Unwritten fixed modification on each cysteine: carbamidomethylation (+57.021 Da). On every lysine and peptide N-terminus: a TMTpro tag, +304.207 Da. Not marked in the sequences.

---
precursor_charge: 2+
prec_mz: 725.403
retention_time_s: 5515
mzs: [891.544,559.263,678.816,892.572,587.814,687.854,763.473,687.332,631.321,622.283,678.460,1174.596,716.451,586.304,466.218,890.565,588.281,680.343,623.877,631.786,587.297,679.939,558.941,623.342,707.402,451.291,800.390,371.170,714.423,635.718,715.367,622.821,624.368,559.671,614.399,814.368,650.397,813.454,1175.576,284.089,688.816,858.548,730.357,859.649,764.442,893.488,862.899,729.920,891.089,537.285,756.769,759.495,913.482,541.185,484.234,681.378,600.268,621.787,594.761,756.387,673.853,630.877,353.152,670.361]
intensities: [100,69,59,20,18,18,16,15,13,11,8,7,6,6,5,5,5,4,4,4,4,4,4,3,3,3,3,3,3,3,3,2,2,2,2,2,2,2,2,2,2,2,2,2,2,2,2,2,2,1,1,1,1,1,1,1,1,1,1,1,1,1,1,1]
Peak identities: y6 (559.263), y7 +Q (687.332), y8 +L (800.390), y9 +L (913.482), b2 +TM (537.285), b3 +L (650.397), b4 +L (763.473), b5 +Q (891.544), b8 +PGE (1174.596), int PGESL (484.234)
Best hit: TMLLQPGESLG
Assignment confidence: low, 45%

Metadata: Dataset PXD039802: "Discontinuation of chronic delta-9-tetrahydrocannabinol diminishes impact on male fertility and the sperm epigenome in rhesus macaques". Taxon: Macaca mulatta. Sample details: run type: fraction series; material: seminal fluid; mixed conditions: pre-THC, moderate THC, heavy THC and post-discontinuation samples plus pooled reference. Proteins were cut into peptides with trypsin. Note that the instrument was Orbitrap Fusion.